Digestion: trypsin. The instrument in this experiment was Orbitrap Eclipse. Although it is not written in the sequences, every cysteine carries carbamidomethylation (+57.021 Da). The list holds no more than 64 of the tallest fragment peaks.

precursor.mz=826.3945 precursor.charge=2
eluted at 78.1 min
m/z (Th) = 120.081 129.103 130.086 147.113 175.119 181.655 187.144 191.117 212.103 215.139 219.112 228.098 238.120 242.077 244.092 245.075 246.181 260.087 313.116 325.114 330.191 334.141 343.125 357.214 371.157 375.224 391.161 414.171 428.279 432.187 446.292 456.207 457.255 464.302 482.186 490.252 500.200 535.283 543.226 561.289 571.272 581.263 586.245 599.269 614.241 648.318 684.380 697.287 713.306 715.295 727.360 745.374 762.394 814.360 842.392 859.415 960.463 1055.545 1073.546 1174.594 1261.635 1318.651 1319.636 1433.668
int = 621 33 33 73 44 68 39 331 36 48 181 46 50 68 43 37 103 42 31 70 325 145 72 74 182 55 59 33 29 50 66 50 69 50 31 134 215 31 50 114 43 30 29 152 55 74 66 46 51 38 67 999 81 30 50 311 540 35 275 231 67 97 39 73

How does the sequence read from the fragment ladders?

With a charge of 2+, the precursor at m/z 826.3945 amounts to 1650.774 Da as a neutral molecule.

The y ions, taken from the C-terminus, build up from water plus a proton (19.018):
y1 147.113: +128.095 = K
y2 246.181: +99.068 = V
y3 375.224: +129.043 = E
y4 490.252: +115.028 = D
y5 561.289: +71.037 = A
y6 648.318: +87.029 = S
y7 745.374: +97.056 = P
y8 859.415: +114.041 = N
y9 960.463: +101.048 = T
y10 1073.546: +113.083 = L/I
y11 1174.594: +101.048 = T
y12 1261.635: +87.041 = S
y13 1318.651: +57.016 = G
y14 1433.668: +115.017 = D
Last y -> MH+ (whole peptide): 218.11 = a gap that could be A + F

The b ions, taken from the N-terminus, build up from a proton (1.007):
b2 219.112: +218.105 = a gap that could be A + F
b3 334.141: +115.029 = D
b4 391.161: +57.020 = G

So far the sequence reads [218.105]DGSTLTNPSADEVK, with masses in place of the unread parts. L is written for L/I.

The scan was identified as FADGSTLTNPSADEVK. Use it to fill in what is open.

FA accounts for the 218.105 gap (calc. 218.106).
Calculated mass 1650.774 Da; observed 1650.774 Da.

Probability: 99%
Fragment assignments: 120.081 imm(F) | 129.103 y1-H2O+ | 130.086 y1-NH3+ | 147.113 y1+ | 187.144 int. TL-CO | 191.117 a2+ | 212.103 int. NP | 215.139 int. TL | 219.112 b2+ | 242.077 int. DGS-H2O | 244.092 int. ADG | 245.075 int. DE | 246.181 y2+ | 260.087 int. DGS | 334.141 b3+ | 357.214 y3-H2O+ | 371.157 int. PSAD | 375.224 y3+ | 391.161 b4+ | 490.252 y4+ | 500.200 int. PSADE | 561.289 y5+ | 599.269 int. PSADEV | 648.318 y6+ | 727.360 y7-H2O+ | 745.374 y7+ | 842.392 y8-NH3+ | 859.415 y8+ | 960.463 y9+ | 1055.545 y10-H2O+ | 1073.546 y10+ | 1174.594 y11+ | 1261.635 y12+ | 1318.651 y13+ | 1433.668 y14+